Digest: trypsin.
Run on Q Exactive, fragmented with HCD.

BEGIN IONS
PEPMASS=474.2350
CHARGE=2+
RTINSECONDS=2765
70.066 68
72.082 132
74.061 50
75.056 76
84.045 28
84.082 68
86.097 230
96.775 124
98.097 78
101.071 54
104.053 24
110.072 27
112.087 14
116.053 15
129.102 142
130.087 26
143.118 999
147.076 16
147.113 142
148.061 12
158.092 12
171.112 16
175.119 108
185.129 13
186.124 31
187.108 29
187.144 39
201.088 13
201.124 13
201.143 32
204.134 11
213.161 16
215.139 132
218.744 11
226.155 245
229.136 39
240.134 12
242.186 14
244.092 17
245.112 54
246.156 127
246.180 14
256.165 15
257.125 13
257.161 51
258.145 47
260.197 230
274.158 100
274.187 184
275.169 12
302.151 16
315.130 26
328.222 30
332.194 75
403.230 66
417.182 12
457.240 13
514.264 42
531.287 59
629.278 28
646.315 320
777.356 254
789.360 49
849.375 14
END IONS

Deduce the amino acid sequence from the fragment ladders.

Taking the precursor at m/z 474.2350 with its charge of 2+, we get a neutral mass of 946.455 Da.

From the C-terminus, the y series, with water plus one proton (19.018) as its origin:
y1 147.113: +128.095 = K
y2 275.169: +128.056 = Q
y3 332.194: +57.025 = G
y4 403.230: +71.036 = A
y5 531.287: +128.057 = Q
y6 646.315: +115.028 = D
y7 777.356: +131.041 = M
Taking the last y ion from MH+ leaves 170.11 = L/I with the terminal +57.02

The b ions, taken from the N-terminus, build up from a proton (1.007):
b1 171.112: +170.105 = L/I with the terminal +57.02
b2 302.151: +131.039 = M
b3 417.182: +115.031 = D

The spectrum matches (cam)-IMDQAGQK, whose calculated mass is 946.454 Da. The ladders do not distinguish L from I.

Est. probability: 85%
Fragment ions:
imm(Q-NH3) 84.045
imm(K-NH3) 84.082
imm(L/I) 86.097
imm(Q) 101.071
imm(M) 104.053
y1-H2O 129.102
y1-NH3 130.087
a1 143.118
y1 147.113
b1 171.112
internal DQ 244.092
internal QAG 257.125
y2-H2O 257.161
y2-NH3 258.145
a2 274.158
y2 275.169
b2 302.151
internal DQA 315.130
y3 332.194
y4 403.230
b3 417.182
y5-NH3 514.264
y5 531.287
y6 646.315
y7 777.356